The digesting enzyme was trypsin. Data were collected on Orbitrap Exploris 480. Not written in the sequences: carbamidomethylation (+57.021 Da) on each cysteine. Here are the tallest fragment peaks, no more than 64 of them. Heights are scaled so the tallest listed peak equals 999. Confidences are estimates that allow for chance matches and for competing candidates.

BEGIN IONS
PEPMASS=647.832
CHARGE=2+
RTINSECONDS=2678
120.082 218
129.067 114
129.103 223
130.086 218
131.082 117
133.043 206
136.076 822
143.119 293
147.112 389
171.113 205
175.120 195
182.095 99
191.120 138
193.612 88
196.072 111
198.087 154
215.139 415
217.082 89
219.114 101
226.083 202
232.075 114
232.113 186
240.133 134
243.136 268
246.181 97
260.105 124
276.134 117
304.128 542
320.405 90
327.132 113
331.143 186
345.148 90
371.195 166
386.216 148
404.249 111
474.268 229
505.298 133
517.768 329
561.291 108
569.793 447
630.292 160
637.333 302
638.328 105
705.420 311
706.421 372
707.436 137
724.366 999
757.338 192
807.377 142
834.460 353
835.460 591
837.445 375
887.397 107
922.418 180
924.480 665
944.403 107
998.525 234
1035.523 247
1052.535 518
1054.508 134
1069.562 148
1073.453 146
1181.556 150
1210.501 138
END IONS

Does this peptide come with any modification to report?
No modification to report.

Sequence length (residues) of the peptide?
Peptide length = 11 residues.

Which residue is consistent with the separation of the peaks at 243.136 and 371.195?
A residue mass of 128.059, that of glutamine (Q), matches the observed gap of 128.059.

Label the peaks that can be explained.
175.120: y1 +R; 474.268: y4 +GLE; 637.333: y5 +Y; 724.366: y6 +S; 837.445: y7 +L; 924.480: y8 +S; 1052.535: y9 +Q; 243.136: b2 +LE; 371.195: b3 +Q; 1035.523: y9-NH3; 517.768: y9-H2O²⁺; 215.139: a2; 136.076: imm Y

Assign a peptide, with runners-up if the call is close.
LEQSLSYGLER
Conf.: high

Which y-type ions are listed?
y1, y4, y5, y6, y7, y8 and y9.